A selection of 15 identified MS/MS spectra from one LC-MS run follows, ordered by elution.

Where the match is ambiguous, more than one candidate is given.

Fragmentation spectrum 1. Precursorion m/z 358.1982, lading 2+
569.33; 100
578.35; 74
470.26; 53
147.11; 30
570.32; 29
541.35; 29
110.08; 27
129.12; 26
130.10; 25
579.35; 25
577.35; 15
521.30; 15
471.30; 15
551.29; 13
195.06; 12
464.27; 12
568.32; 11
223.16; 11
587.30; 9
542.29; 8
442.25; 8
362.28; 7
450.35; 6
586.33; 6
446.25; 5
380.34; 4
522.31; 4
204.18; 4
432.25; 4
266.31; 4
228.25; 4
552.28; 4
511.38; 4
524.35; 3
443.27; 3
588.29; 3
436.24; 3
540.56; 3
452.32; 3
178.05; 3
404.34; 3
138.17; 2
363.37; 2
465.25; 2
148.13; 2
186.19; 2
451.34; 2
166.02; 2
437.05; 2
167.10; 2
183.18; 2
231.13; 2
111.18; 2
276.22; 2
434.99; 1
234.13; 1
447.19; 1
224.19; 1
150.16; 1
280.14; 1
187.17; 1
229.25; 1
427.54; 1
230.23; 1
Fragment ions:
129.12 y1-H2O+
147.11 y1+
195.06 b2+
228.25 y2-H2O+
432.25 y4-H2O+
442.25 a5+
450.35 y4+
451.34 y4+ isotope
452.32 b5-H2O+
470.26 b5+
471.30 b5+ isotope
521.30 y5+
522.31 y5+ isotope
541.35 a6+
551.29 b6-H2O+
552.28 b6-H2O+ isotope
569.33 b6+
570.32 b6+ isotope
578.35 y6+
579.35 y6+ isotope
Sequence: HGAGFVK
Estimated probability: 0.99

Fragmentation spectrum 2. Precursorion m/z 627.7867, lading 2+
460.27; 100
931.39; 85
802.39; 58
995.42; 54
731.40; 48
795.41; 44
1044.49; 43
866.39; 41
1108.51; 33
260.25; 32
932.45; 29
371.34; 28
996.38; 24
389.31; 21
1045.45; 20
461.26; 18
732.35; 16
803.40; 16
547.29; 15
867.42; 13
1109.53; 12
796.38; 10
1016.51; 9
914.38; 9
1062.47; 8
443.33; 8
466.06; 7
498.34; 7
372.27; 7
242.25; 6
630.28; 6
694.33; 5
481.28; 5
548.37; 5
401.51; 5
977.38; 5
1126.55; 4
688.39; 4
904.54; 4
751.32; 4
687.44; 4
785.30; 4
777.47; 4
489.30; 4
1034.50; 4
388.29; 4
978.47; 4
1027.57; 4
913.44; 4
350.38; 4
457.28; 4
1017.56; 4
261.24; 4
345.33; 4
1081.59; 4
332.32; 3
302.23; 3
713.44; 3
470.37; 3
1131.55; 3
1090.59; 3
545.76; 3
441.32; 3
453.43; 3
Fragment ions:
242.25 y2-H2O+
260.25 y2+
345.33 b3+
371.34 y3-H2O+
389.31 y3+
443.33 b4-NH3+
460.27 b4+
461.26 b4+ isotope
547.29 b5+
548.37 b5+ isotope
694.33 b6+
751.32 b7+
777.47 y7-H2O+
795.41 y7+
796.38 y7+ isotope
866.39 b8+
867.42 b8+ isotope
977.38 b9-H2O+
995.42 b9+
996.38 b9+ isotope
1090.59 b10-H2O+
1108.51 b10+
1109.53 b10+ isotope
Sequence: RSTDSM[Oxidation]GDELK
Estimated probability: 0.99

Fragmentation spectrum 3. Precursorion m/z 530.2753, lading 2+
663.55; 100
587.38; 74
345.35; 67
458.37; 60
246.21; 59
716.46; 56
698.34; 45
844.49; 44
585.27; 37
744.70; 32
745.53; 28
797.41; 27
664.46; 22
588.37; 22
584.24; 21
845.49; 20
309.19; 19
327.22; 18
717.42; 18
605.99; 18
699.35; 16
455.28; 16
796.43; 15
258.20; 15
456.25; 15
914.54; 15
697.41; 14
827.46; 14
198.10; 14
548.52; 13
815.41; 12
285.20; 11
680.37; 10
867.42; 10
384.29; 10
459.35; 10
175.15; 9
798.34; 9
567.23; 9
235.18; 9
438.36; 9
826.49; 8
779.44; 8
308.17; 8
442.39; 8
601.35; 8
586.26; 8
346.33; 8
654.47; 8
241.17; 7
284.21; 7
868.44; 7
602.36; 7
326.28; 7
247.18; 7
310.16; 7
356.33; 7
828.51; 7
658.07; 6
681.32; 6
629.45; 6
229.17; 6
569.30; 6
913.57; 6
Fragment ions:
175.15 y1+
198.10 b2-H2O+
229.17 y2-NH3+
246.21 y2+
326.28 b3-H2O+
327.22 b3-NH3+ or y3-H2O+
345.35 y3+
455.28 b4-H2O+
458.37 y4+
459.35 y4+ isotope
569.30 y5-H2O+
584.24 b5-H2O+
585.27 b5-NH3+
586.26 b5-NH3+ isotope
587.38 y5+
588.37 y5+ isotope
697.41 b6-H2O+
698.34 b6-NH3+
699.35 b6-NH3+ isotope
716.46 y6+
717.42 y6+ isotope
796.43 b7-H2O+
797.41 b7-NH3+
798.34 b7-NH3+ isotope
826.49 y7-H2O+
827.46 y7-NH3+
828.51 y7-NH3+ isotope
844.49 y7+
845.49 y7+ isotope
867.42 b8-H2O+
913.57 y8-H2O+
914.54 y8-NH3+
Sequence: QSQEELVAR
Estimated probability: 0.99

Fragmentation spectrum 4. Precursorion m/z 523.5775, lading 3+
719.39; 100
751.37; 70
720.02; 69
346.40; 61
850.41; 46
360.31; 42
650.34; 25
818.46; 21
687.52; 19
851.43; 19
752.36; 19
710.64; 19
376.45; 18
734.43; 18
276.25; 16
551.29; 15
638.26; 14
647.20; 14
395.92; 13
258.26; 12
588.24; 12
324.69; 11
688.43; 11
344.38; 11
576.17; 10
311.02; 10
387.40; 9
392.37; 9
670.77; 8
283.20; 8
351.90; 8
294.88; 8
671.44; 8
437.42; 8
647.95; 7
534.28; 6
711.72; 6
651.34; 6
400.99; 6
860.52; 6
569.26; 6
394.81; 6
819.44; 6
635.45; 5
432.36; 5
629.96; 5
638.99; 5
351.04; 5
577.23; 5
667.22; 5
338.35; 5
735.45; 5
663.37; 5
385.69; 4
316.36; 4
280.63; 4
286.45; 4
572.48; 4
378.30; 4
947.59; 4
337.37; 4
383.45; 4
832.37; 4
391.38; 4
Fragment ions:
258.26 y2-H2O+
276.25 y2+
324.69 b6++
360.31 b7++
376.45 y6++
391.38 y3+
534.28 b5-NH3+
551.29 b5+
635.45 y11++
647.20 b12++
650.34 y5+
651.34 y5+ isotope
670.77 y12++
719.39 b7+ or y13++
734.43 y6-NH3+
735.45 y6-NH3+ isotope
751.37 y6+
752.36 y6+ isotope
818.46 b8+
819.44 b8+ isotope
850.41 y7+
851.43 y7+ isotope
Sequence: MPAHNPAVTQMDEK
Estimated probability: 0.99

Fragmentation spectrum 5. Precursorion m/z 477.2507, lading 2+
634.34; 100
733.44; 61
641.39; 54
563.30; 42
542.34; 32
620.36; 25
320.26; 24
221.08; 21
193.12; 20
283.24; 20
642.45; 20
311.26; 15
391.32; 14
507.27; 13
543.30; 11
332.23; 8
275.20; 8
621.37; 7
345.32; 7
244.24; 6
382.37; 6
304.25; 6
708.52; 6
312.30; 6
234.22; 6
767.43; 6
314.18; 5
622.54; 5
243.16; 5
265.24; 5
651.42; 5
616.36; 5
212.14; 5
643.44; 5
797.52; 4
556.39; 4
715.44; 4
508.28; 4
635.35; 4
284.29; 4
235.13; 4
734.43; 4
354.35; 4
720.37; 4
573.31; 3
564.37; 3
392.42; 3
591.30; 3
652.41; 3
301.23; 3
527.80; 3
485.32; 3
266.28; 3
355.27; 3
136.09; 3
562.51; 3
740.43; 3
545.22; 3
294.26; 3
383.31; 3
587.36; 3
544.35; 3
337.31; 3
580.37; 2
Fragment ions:
136.09 Imm-Y
193.12 a2+
221.08 b2+
234.22 y2+
320.26 b3+
391.32 b4+
392.42 b4+ isotope
563.30 y5+
564.37 y5+ isotope
573.31 b6-H2O+
591.30 b6+
616.36 y6-H2O+
634.34 y6+
635.35 y6+ isotope
715.44 y7-H2O+
720.37 b7+
733.44 y7+
734.43 y7+ isotope
Sequence: GYVASLESK
Estimated probability: 0.99

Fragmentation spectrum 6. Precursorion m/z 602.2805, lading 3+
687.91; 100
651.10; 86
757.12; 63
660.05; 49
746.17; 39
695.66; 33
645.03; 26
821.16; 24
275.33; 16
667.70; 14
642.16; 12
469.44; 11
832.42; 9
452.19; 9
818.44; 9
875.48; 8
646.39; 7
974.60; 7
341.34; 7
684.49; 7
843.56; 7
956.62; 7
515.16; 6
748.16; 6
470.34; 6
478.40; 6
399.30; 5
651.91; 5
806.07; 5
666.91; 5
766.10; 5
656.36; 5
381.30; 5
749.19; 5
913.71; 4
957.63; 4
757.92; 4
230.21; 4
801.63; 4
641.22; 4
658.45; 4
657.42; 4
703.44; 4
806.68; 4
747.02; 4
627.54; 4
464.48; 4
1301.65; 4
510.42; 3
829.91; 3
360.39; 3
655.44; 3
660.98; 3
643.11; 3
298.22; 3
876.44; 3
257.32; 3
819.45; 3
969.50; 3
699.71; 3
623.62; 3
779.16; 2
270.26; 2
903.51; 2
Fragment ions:
275.33 y2+
469.44 y4-H2O+ or b4-H2O+
651.10 b10-H2O++ or y10-H2O++
656.36 b5-NH3+
660.05 y10++ or b10++
695.66 y11++
703.44 y6+
746.17 y12++
757.12 b12-H2O++
818.44 b6-H2O+
819.45 b6-H2O+ isotope
821.16 b13-H2O++
832.42 y7+
969.50 y8+
Sequence: QWTAWYHETDPDKK
Estimated probability: 0.99

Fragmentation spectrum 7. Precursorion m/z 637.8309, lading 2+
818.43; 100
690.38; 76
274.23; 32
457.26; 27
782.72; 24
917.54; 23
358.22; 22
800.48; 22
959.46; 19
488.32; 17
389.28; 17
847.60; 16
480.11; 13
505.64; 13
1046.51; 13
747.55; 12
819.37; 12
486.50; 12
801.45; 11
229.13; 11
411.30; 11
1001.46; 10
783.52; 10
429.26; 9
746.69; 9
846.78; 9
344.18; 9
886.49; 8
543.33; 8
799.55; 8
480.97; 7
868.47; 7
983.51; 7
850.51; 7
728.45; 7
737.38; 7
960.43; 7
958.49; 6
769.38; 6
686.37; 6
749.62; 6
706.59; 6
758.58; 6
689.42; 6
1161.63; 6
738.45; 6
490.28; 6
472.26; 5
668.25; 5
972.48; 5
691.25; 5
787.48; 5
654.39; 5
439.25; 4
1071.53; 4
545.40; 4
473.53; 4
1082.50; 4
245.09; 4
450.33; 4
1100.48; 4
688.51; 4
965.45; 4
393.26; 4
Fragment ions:
229.13 b2+
274.23 y2+
358.22 b3+
389.28 y3+
429.26 a4+
439.25 b4-H2O+
457.26 b4+
488.32 y4+
686.37 b6+
690.38 y6+
691.25 y6+ isotope
769.38 b7-H2O+
787.48 b7+
800.48 y7-H2O+
818.43 y7+
819.37 y7+ isotope
868.47 b8-H2O+
886.49 b8+
917.54 y8+
983.51 b9-H2O+
1001.46 b9+
1046.51 y9+
1082.50 b10-H2O+
1100.48 b10+
1161.63 y10+
Sequence: IDEVQTTVDVR
Estimated probability: 0.99

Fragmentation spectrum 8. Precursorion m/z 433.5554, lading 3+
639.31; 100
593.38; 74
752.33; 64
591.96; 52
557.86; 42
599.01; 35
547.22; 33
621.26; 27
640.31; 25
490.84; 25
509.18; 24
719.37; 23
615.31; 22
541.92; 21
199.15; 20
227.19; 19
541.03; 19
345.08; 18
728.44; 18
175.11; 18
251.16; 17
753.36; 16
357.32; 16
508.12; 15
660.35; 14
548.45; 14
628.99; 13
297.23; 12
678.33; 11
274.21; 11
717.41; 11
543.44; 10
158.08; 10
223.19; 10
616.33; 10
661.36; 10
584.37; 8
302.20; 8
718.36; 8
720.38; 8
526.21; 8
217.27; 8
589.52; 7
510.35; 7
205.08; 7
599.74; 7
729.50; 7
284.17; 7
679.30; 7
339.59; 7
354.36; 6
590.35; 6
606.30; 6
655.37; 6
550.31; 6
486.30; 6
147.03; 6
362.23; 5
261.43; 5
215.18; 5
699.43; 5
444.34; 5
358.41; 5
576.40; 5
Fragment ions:
158.08 y1-NH3+
175.11 y1+
274.21 y5++
339.59 y6++
490.84 b9++
547.22 y5+
550.31 b5+
557.86 y10++
593.38 y11++
621.26 b6+
678.33 y6+
679.30 y6+ isotope
752.33 b7+
753.36 b7+ isotope
Sequence: IADHIAMLDSGR
Estimated probability: 0.99

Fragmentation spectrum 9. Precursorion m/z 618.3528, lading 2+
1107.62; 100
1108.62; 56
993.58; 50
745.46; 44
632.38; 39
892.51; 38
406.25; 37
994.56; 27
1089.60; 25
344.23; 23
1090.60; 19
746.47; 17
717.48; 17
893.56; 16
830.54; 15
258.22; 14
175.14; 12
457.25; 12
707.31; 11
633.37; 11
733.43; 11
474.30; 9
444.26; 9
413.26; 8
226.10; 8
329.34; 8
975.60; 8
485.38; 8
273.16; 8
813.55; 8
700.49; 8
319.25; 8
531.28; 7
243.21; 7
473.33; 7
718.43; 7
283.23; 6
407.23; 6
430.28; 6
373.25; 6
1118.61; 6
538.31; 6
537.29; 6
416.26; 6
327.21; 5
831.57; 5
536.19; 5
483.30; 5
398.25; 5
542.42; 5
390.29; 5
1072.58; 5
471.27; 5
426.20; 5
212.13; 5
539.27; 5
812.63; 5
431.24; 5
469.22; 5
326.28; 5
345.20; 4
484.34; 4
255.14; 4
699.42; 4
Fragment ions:
226.10 b2-NH3+
243.21 b2+
319.25 y3+
326.28 b3-H2O+
327.21 b3-NH3+
344.23 b3+
373.25 y7++
406.25 y4+
407.23 y4+ isotope
473.33 b4-H2O+
474.30 b4-NH3+
632.38 y6+
633.37 y6+ isotope
699.42 b6-H2O+
700.49 b6-NH3+
717.48 b6+
718.43 b6+ isotope
745.46 y7+
746.47 y7+ isotope
812.63 b7-H2O+
813.55 b7-NH3+
830.54 b7+
831.57 b7+ isotope
892.51 y8+
893.56 y8+ isotope
975.60 y9-H2O+
993.58 y9+
994.56 y9+ isotope
1072.58 b10-NH3+
1089.60 b10+
1107.62 y10+
1108.62 y10+ isotope
Sequence: KNTFLIISGDK
Estimated probability: 0.99

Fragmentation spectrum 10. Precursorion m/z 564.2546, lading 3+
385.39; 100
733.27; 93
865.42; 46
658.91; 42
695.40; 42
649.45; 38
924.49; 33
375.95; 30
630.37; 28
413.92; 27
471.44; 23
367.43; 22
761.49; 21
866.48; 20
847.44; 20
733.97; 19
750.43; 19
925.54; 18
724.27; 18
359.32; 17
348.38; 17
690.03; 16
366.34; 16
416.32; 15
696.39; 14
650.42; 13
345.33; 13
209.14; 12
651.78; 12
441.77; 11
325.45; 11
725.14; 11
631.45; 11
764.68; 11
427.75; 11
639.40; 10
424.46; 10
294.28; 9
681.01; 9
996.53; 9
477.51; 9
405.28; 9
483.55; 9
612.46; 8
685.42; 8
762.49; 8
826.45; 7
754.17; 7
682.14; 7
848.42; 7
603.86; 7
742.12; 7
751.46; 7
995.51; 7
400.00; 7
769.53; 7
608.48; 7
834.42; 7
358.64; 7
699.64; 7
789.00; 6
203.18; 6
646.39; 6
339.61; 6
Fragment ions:
209.14 b2+
294.28 y2+
325.45 y5++
348.38 b6++
375.95 y6++
413.92 b7++
471.44 b8++
649.45 y5+
650.42 y5+ isotope
695.40 b6+
696.39 b6+ isotope
699.64 b12++
742.12 y12++
750.43 y6+
751.46 y6+ isotope
826.45 b7+
865.42 y7+
866.48 y7+ isotope
996.53 y8+
Sequence: AHPFNQMDTPEEFK
Estimated probability: 0.90

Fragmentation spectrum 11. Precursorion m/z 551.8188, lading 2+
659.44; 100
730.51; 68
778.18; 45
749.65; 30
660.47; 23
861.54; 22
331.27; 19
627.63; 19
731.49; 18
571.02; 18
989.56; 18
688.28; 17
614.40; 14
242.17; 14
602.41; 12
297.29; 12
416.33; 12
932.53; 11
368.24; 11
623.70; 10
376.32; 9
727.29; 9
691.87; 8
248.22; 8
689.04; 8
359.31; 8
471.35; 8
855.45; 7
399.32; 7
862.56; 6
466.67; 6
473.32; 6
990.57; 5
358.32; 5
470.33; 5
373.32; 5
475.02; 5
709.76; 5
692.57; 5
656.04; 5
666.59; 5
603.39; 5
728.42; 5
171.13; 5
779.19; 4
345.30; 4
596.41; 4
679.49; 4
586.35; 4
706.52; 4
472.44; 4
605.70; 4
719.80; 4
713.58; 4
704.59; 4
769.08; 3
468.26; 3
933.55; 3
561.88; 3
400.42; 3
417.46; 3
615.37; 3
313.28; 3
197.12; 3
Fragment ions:
171.13 b2+
242.17 b3+
248.22 y2+
345.30 a4+
358.32 y3-H2O+
359.31 y3-NH3+
373.32 b4+
376.32 y3+
471.35 y4-H2O+
473.32 a6+
586.35 a7+
596.41 b7-H2O+
602.41 y5+
603.39 y5+ isotope
614.40 b7+
615.37 b7+ isotope
659.44 y6+
660.47 y6+ isotope
730.51 y7+
731.49 y7+ isotope
855.45 b9+
861.54 y8+
862.56 y8+ isotope
932.53 y9+
933.55 y9+ isotope
989.56 y10+
990.57 y10+ isotope
Sequence: IGAMAGILQTK
Estimated probability: 0.99

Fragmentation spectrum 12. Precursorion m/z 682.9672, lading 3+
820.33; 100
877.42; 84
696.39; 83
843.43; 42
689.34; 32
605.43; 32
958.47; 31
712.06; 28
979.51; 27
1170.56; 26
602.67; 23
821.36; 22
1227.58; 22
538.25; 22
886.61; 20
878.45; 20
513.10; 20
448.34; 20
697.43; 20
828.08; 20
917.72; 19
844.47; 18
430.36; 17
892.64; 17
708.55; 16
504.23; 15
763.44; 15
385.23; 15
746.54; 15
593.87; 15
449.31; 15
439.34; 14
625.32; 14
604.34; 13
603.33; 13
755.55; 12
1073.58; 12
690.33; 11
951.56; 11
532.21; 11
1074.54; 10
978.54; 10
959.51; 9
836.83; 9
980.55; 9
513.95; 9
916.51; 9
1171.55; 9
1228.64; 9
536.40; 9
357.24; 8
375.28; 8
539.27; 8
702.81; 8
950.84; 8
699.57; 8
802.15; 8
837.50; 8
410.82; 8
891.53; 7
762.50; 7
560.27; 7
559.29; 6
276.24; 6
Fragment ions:
276.24 y2+
357.24 y3-H2O+ or b3-H2O+
375.28 y3+
410.82 b7++
439.34 b8++
504.23 b4+
536.40 b10-H2O++
538.25 y4+
539.27 y4+ isotope
593.87 b11-H2O++
602.67 b11++
604.34 a5+
605.43 y11-H2O++
625.32 y5+
689.34 b6+
690.33 b6+ isotope
696.39 y6+
697.43 y6+ isotope
699.57 y13-H2O++
702.81 b13-H2O++
708.55 y13++
712.06 b13++
746.54 b14-H2O++
755.55 b14++
820.33 b7+
821.36 b7+ isotope
828.08 b15-H2O++ or y15-H2O++
836.83 b15++ or y15++
843.43 y7+
844.47 y7+ isotope
877.42 b8+
878.45 b8+ isotope
886.61 b16++
950.84 b17++
958.47 y8+
959.51 y8+ isotope
1073.58 y9+
1170.56 y10+
1171.55 y10+ isotope
1227.58 y11+
1228.64 y11+ isotope
Sequence: RMSEQGMGPDDFASYVEK
Estimated probability: 0.99

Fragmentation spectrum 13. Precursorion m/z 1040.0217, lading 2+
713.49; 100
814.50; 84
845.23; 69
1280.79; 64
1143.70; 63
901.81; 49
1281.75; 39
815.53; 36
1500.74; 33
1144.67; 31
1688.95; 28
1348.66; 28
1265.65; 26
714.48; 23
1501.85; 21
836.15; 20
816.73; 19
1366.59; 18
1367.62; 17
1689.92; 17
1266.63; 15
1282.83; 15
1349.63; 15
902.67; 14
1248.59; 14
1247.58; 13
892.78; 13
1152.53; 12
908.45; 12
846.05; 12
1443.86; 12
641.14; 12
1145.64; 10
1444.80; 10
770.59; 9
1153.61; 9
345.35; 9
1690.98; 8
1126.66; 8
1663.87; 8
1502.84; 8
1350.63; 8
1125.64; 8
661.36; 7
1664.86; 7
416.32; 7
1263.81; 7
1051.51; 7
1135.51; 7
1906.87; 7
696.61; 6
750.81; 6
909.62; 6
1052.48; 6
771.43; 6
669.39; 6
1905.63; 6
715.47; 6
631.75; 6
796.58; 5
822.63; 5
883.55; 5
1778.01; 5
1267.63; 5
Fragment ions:
416.32 y3+
641.14 y11++
713.49 y6+
714.48 y6+ isotope
750.81 y13++
796.58 y7-H2O+
814.50 y7+
815.53 y7+ isotope
836.15 y15-H2O++
845.23 y15++
901.81 y16++
908.45 a8+
1051.51 b9+
1125.64 y10-H2O+
1126.66 y10-NH3+
1135.51 b10-NH3+
1143.70 y10+
1144.67 y10+ isotope
1152.53 b10+
1153.61 b10+ isotope
1247.58 b11-H2O+
1248.59 b11-NH3+
1263.81 y11-NH3+
1265.65 b11+
1266.63 b11+ isotope
1280.79 y11+
1281.75 y11+ isotope
1348.66 b12-H2O+
1366.59 b12+
1367.62 b12+ isotope
1443.86 y12+
1444.80 y12+ isotope
1500.74 y13+
1501.85 y13+ isotope
1663.87 b15+
1664.86 b15+ isotope
1688.95 y15+
1689.92 y15+ isotope
Sequence: NYIGMGYHDTITPTVIQR
Estimated probability: 0.99

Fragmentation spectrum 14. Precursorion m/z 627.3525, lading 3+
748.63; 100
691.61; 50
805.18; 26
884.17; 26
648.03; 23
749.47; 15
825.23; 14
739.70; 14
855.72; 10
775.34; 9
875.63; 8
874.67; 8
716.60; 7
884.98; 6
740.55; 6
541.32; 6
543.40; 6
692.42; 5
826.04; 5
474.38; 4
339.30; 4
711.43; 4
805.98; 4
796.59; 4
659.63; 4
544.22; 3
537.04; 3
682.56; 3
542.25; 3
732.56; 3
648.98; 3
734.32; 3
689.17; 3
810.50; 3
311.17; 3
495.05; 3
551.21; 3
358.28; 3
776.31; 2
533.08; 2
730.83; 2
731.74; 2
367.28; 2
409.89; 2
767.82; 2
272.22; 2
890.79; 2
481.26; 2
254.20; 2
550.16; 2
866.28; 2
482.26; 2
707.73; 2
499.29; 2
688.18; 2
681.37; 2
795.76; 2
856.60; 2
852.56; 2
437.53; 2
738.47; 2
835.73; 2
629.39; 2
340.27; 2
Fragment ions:
272.22 b3+
481.26 b5-H2O+
541.32 y5+
648.03 y12++
691.61 y13++
748.63 y14++
775.34 y7+
776.31 y7+ isotope
805.18 y15++
825.23 b16++
855.72 y16++
874.67 y8+
884.17 y17++
Sequence: IGTLNSLGLHVM[Oxidation]SPIVGR
Estimated probability: 0.99

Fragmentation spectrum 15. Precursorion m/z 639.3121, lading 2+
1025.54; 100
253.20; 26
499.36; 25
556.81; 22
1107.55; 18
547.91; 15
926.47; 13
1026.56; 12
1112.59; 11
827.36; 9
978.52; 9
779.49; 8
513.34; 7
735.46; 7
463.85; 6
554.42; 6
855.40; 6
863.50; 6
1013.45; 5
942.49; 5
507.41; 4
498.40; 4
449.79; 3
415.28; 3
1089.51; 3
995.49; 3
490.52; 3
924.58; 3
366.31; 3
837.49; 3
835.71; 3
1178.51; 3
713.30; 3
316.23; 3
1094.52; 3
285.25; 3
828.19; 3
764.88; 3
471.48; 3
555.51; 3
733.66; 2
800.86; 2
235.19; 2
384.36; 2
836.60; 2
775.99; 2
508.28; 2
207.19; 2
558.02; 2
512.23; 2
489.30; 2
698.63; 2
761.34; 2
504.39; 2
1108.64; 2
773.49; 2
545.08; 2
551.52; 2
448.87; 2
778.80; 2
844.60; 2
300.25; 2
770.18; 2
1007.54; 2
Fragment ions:
235.19 y2-H2O+
253.20 y2+
300.25 b3+
415.28 b4+
499.36 y4+
547.91 b10-H2O++
554.42 y9++
556.81 b10++
735.46 y6+
761.34 b7-H2O+
779.49 b7+
863.50 y7+
926.47 b8+
978.52 y8+
1007.54 b9-H2O+
1025.54 b9+
1026.56 b9+ isotope
1089.51 y9-H2O+
1094.52 b10-H2O+
1107.55 y9+
1108.64 y9+ isotope
1112.59 b10+
1178.51 y10+
Sequence: VAEDQVHFVSF
Estimated probability: 0.99

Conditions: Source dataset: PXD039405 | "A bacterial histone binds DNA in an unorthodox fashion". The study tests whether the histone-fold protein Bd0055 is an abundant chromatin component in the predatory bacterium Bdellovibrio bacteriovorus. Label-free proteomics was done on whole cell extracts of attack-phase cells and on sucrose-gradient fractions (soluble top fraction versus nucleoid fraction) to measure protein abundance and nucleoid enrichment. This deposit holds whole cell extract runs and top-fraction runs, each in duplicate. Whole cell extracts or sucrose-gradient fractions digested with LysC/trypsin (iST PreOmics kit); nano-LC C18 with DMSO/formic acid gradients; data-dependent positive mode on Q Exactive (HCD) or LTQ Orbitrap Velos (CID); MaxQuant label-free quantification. Conditions of this sample: organism: Bdellovibrio bacteriovorus; material: cells; extract: sucrose gradient top fraction (soluble cytosolic proteins); method: LTQ Orbitrap Velos, CID, 120 min stepped gradient. Digested with trypsin. Fragmentation was carried out by CID. Low-resolution MS/MS; allow 0.5 m/z on fragment masses.